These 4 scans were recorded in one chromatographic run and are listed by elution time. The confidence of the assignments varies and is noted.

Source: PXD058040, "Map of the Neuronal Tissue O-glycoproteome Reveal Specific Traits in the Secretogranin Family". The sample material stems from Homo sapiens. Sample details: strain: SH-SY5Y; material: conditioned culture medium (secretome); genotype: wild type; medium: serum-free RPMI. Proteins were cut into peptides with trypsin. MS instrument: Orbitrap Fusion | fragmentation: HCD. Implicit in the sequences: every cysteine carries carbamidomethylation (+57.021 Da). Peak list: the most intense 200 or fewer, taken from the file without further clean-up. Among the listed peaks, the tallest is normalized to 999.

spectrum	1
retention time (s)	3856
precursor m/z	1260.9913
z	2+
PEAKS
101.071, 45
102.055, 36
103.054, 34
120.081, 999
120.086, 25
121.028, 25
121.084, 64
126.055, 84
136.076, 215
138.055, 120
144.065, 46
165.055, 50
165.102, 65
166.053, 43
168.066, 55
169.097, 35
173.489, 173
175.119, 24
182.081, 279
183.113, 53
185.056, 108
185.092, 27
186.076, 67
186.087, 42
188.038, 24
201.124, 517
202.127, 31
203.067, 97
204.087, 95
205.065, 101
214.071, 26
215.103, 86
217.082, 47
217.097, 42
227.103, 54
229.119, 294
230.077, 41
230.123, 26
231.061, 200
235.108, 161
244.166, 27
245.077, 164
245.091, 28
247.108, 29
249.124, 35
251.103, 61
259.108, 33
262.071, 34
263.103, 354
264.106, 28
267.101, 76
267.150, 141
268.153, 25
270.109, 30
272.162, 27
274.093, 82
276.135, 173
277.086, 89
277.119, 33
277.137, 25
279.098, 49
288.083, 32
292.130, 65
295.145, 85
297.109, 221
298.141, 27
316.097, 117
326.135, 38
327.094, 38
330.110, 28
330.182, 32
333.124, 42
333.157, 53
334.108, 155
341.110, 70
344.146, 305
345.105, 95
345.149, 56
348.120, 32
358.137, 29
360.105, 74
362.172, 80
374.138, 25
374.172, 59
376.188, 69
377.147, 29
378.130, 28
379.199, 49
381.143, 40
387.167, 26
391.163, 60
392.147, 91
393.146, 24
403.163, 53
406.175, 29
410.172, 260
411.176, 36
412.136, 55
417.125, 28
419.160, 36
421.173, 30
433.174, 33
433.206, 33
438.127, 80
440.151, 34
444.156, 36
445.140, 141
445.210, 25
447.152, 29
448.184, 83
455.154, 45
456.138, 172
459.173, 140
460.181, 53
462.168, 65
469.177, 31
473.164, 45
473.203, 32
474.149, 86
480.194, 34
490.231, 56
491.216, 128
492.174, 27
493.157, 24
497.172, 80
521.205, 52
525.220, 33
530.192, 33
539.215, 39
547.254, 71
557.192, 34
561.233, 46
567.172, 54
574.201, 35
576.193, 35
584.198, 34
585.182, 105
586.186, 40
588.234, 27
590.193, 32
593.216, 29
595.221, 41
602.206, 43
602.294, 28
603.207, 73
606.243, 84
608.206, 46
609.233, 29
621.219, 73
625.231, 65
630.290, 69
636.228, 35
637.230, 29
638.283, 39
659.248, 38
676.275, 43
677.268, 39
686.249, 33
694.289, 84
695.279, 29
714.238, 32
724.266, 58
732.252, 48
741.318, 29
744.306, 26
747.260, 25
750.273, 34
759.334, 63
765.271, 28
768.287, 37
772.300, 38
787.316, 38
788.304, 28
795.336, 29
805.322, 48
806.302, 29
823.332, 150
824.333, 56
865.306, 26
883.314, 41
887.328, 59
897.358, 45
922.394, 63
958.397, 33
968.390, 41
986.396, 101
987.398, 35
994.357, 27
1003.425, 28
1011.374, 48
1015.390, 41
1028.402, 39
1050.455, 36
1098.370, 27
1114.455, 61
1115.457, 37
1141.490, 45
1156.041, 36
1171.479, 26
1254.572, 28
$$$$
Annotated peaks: 182.081 y1 +Y, 297.109 y2 +D, 412.136 y3 +D, 525.220 y4 +L, 787.316 y6 +FD, 215.103 b2 +VD, 362.172 b3 +F, 490.231 b4 +Q, 547.254 b5 +G, 694.289 b6 +M(ox), 823.332 b7 +E, 986.396 b8 +Y, 1114.455 b9 +Q, 1171.479 b10 +G, 279.098 y2-H2O, 473.203 b4-NH3, 630.290 b6-CH4SO, 676.275 b6-H2O, 677.268 b6-NH3, 759.334 b7-CH4SO, 805.322 b7-H2O, 806.302 b7-NH3, 922.394 b8-CH4SO, 968.390 b8-H2O, 1050.455 b9-CH4SO, 795.336 a7, 958.397 a8, 230.077 internal GGD, 288.083 internal GDD, 316.097 internal GM(ox)E-H2O, 333.124 internal QGM(ox), 333.157 internal FQG, 334.108 internal GM(ox)E, 344.146 internal DLD, 345.105 internal GGDD, 358.137 internal QGGD, 360.105 internal DDE, 374.138 internal DEF-H2O, 376.188 internal FDL, 391.163 internal DFQ, 392.147 internal DEF, 403.163 internal EYQ-H2O, 406.175 internal YQGG, 410.172 internal FFD, 417.125 internal GDDE, 421.173 internal EYQ, 440.151 internal M(ox)EY, 448.184 internal DFQG, 459.173 internal DLDD, 462.168 internal QGM(ox)E, 480.194 internal FQGM(ox), 491.216 internal FDLD, 497.172 internal GM(ox)EY, 539.215 internal DEFF, 101.071 Imm-Q, 102.055 Imm-E, 120.081 Imm-F, 136.076 Imm-Y, 121.084 Imm-F isotope, 345.149 internal DLD isotope, 393.146 internal DEF isotope, 411.176 internal FFD isotope, 460.181 internal DLDD isotope, 824.333 b7 isotope, 987.398 b8 isotope, 1115.457 b9 isotope
Best match: VDFQGM(ox)EYQGGDDEFFDLDDY - almost certain, 99%
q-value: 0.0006
Observed mass: 2519.968 Da

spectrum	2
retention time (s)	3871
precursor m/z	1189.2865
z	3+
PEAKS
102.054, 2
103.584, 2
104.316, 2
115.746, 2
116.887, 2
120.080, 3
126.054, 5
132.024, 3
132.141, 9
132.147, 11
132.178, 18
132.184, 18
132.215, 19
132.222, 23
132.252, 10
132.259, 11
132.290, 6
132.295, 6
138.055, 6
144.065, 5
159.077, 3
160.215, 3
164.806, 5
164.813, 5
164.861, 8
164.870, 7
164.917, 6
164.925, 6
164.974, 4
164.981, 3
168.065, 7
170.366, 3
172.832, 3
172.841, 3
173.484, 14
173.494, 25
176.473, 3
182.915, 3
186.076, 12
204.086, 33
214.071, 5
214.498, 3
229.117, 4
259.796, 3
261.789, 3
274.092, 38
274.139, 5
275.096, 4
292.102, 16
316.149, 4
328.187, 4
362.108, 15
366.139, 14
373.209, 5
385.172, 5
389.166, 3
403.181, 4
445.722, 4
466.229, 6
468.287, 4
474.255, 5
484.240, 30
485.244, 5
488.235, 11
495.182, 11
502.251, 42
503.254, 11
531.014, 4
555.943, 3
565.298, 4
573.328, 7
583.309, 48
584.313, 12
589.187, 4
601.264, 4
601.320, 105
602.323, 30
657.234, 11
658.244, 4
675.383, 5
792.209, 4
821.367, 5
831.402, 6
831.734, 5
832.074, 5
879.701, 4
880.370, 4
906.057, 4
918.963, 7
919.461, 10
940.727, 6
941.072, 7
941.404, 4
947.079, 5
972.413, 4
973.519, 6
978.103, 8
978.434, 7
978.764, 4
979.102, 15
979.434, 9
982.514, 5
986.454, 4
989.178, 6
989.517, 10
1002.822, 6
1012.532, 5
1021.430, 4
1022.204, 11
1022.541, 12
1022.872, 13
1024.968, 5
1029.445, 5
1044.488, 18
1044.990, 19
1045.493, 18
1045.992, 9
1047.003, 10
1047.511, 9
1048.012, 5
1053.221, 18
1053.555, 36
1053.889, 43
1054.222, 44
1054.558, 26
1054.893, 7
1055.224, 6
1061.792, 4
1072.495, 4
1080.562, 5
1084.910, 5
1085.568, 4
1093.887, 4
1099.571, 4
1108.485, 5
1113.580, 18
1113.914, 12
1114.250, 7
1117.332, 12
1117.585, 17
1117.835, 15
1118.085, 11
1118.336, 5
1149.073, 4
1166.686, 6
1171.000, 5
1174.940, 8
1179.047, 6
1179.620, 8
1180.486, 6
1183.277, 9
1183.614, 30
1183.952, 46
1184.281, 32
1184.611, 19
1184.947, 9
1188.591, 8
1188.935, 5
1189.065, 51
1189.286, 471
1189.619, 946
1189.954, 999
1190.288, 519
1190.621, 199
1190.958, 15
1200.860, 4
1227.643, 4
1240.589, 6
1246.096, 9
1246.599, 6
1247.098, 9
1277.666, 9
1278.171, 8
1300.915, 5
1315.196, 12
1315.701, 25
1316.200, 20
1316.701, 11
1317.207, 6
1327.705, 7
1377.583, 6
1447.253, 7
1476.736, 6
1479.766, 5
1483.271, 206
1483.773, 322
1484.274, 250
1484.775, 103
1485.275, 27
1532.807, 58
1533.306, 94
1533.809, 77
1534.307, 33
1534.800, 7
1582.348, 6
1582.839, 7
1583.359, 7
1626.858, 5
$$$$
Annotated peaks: 675.383 y6, 1080.562 y9 +YEI, 1277.666 y22^2+, 1483.271 y26^2+, 1532.807 y27^2+ +V, 1582.348 y28^2+ +V, 229.117 b2 +LD, 316.149 b3 +S, 403.181 b4 +S, 502.251 b5 +V, 601.320 b6 +V, 1012.532 b10, 1113.580 b11 +T, 385.172 b4-H2O, 484.240 b5-H2O, 583.309 b6-H2O, 474.255 a5, 573.328 a6, 1183.277 prec-H2O^3+, 1183.614 prec-NH3^3+, 1189.286 prec^3+, 274.139 internal SSV, 373.209 internal SSVV, 389.166 internal DSSV, 102.054 Imm-E, 120.080 Imm-F, 485.244 b5-H2O isotope, 503.254 b5 isotope, 584.313 b6-H2O isotope, 602.323 b6 isotope, 1183.952 prec-NH3^3+ isotope, 1184.281 prec-NH3^3+ 2nd isotope, 1184.611 prec-NH3^3+ 3rd isotope, 1189.619 prec^3+ isotope, 1189.954 prec^3+ 2nd isotope, 1190.288 prec^3+ 3rd isotope, 1278.171 y22^2+ isotope, 1483.773 y26^2+ isotope, 1484.274 y26^2+ 2nd isotope, 1484.775 y26^2+ 3rd isotope, 1533.306 y27^2+ isotope, 1533.809 y27^2+ 2nd isotope, 1534.307 y27^2+ 3rd isotope, 1582.839 y28^2+ isotope
Best match: LDSSVVPNTVTEFTITRLNPATEYEISLNSVR - about even, 60%
Observed mass: 3564.838 Da

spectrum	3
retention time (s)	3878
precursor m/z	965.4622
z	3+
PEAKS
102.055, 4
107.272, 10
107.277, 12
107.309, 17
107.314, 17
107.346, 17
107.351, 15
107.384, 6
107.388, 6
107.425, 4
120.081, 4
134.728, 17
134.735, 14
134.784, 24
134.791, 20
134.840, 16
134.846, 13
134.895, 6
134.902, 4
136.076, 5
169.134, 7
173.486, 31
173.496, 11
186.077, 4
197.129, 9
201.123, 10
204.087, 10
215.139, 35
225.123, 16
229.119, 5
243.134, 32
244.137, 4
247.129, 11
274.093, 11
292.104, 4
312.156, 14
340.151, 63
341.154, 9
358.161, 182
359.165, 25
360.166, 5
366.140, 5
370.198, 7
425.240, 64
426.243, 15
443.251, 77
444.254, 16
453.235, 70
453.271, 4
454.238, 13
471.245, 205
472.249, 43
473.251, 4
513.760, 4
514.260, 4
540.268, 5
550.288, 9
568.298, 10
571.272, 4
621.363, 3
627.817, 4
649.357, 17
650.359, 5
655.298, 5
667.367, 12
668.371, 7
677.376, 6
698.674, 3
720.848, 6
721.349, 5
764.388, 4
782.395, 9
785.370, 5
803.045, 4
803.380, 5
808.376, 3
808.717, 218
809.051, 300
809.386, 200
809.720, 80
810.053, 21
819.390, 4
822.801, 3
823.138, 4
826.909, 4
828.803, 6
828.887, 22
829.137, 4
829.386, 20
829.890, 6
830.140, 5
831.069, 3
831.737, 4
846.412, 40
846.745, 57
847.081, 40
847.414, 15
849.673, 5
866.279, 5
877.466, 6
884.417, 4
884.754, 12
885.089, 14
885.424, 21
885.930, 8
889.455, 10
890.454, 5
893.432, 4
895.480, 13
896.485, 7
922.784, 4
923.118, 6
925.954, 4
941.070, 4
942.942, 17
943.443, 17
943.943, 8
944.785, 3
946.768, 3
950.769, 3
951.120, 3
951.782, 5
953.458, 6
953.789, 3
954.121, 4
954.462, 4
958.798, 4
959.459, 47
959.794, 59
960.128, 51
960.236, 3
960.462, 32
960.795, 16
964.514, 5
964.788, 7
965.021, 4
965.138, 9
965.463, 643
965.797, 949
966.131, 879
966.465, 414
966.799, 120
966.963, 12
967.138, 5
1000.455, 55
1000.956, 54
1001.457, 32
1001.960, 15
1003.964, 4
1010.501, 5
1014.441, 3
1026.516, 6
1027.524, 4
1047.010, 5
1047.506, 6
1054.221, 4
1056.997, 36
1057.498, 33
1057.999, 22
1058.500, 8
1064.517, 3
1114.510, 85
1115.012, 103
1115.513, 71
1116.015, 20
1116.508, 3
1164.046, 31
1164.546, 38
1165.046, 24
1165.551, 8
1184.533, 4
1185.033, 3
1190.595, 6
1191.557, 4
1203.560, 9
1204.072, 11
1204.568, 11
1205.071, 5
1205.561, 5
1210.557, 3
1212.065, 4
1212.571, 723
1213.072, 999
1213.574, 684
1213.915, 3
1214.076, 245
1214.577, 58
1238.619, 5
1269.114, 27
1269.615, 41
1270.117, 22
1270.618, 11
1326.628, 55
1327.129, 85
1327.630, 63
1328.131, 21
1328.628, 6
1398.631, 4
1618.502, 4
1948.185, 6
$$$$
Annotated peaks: 677.376 y5, 889.455 y7 +PD, 1026.516 y8 +H, 513.760 y8^2+, 571.272 y9^2+ +D, 627.817 y10^2+ +L, 720.848 y12^2+ +AD, 785.370 y13^2+ +E, 828.887 y14^2+ +S, 942.942 y16^2+ +DI, 1000.455 y17^2+ +D, 1056.997 y18^2+ +L, 1114.510 y19^2+ +D, 1164.046 y20^2+ +V, 1212.571 y21^2+ +P, 1269.114 y22^2+ +L, 846.412 y22^3+, 1326.628 y23^2+ +D, 884.754 y23^3+, 243.134 b2 +EL, 358.161 b3 +D, 471.245 b4 +L, 568.298 b5 +P, 667.367 b6 +V, 782.395 b7 +D, 895.480 b8 +L, 1010.501 b9 +D, 1238.619 b11 +DI, 1203.560 y21-H2O^2+, 225.123 b2-H2O, 340.151 b3-H2O, 453.235 b4-H2O, 550.288 b5-H2O, 649.357 b6-H2O, 764.388 b7-H2O, 877.466 b8-H2O, 102.055 a1, 215.139 a2, 443.251 a4, 959.459 prec-H2O^3+, 965.463 prec^3+, 169.134 internal PV-CO, 197.129 internal PV, 201.123 internal IS, 229.119 internal LD, 312.156 internal PVD, 425.240 internal DLPV, 540.268 internal PVDLD, 655.298 internal PVDLDD, 120.081 Imm-F, 244.137 b2 isotope, 341.154 b3-H2O isotope, 359.165 b3 isotope, 360.166 b3 2nd isotope, 426.243 internal DLPV isotope, 444.254 a4 isotope, 454.238 b4-H2O isotope, 472.249 b4 isotope, 473.251 b4 2nd isotope, 514.260 y8^2+ isotope, 650.359 b6-H2O isotope, 668.371 b6 isotope, 721.349 y12^2+ isotope, 829.386 y14^2+ isotope, 829.890 y14^2+ 2nd isotope, 846.745 y22^3+ isotope, 847.081 y22^3+ 2nd isotope, 847.414 y22^3+ 3rd isotope, 885.089 y23^3+ isotope, 885.424 y23^3+ 2nd isotope, 890.454 y7 isotope, 896.485 b8 isotope, 943.443 y16^2+ isotope, 943.943 y16^2+ 2nd isotope, 959.794 prec-H2O^3+ isotope, 960.128 prec-H2O^3+ 2nd isotope, 960.462 prec-H2O^3+ 3rd isotope, 965.797 prec^3+ isotope, 966.131 prec^3+ 2nd isotope, 966.465 prec^3+ 3rd isotope, 1000.956 y17^2+ isotope, 1001.457 y17^2+ 2nd isotope, 1001.960 y17^2+ 3rd isotope, 1027.524 y8 isotope, 1057.498 y18^2+ isotope, 1057.999 y18^2+ 2nd isotope, 1058.500 y18^2+ 3rd isotope, 1115.012 y19^2+ isotope, 1115.513 y19^2+ 2nd isotope, 1116.015 y19^2+ 3rd isotope, 1164.546 y20^2+ isotope, 1165.046 y20^2+ 2nd isotope, 1165.551 y20^2+ 3rd isotope, 1204.072 y21-H2O^2+ isotope, 1204.568 y21-H2O^2+ 2nd isotope, 1205.071 y21-H2O^2+ 3rd isotope, 1213.072 y21^2+ isotope, 1213.574 y21^2+ 2nd isotope, 1214.076 y21^2+ 3rd isotope, 1269.615 y22^2+ isotope, 1270.117 y22^2+ 2nd isotope, 1270.618 y22^2+ 3rd isotope, 1327.129 y23^2+ isotope, 1327.630 y23^2+ 2nd isotope, 1328.131 y23^2+ 3rd isotope
Best match: ELDLPVDLDDISEADLDHPDLFQNR - highly likely, 90%
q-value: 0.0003
Observed mass: 2893.365 Da

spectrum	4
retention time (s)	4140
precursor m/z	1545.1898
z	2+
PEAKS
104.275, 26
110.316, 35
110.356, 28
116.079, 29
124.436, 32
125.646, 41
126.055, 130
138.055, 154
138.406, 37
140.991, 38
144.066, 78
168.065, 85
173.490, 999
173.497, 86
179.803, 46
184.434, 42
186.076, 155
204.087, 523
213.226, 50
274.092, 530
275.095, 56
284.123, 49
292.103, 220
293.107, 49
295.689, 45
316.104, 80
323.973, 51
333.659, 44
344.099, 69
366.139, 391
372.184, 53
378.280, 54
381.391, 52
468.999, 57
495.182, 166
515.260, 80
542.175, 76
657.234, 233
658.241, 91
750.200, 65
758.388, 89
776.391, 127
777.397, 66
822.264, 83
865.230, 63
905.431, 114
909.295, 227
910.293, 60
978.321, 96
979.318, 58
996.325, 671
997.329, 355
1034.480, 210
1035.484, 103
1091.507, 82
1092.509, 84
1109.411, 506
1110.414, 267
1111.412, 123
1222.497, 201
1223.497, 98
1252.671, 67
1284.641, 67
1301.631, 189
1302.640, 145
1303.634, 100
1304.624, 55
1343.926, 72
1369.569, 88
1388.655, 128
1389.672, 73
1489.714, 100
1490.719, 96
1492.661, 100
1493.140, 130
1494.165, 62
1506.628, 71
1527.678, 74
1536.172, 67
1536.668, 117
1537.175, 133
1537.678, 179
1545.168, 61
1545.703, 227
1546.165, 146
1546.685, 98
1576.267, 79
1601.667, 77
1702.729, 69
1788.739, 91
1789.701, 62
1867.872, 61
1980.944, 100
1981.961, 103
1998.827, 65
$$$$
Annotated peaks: 822.264 y7, 909.295 y8 +S, 996.325 y9 +S, 1109.411 y10 +L, 1222.497 y11 +I, 1369.569 y12 +F, 1788.739 y17, 776.391 b9, 905.431 b10 +E, 1034.480 b11 +E, 1091.507 b12 +G, 1301.631 b14 +PL, 1388.655 b15 +S, 1489.714 b16 +T, 1867.872 b20, 1980.944 b21 +I, 978.321 y9-H2O, 515.260 b6-H2O, 758.388 b9-H2O, 1536.172 prec-H2O^2+, 284.123 internal EGP, 777.397 b9 isotope, 910.293 y8 isotope, 979.318 y9-H2O isotope, 997.329 y9 isotope, 1035.484 b11 isotope, 1092.509 b12 isotope, 1110.414 y10 isotope, 1111.412 y10 2nd isotope, 1223.497 y11 isotope, 1302.640 b14 isotope, 1303.634 b14 2nd isotope, 1490.719 b16 isotope, 1536.668 prec-H2O^2+ isotope, 1537.175 prec-H2O^2+ 2nd isotope, 1537.678 prec-H2O^2+ 3rd isotope, 1981.961 b21 isotope
Best match: GTLGGFGSVEEGPLSTGSSFILSSDDDDDDI - highly likely, 90%
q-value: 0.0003
Observed mass: 3088.365 Da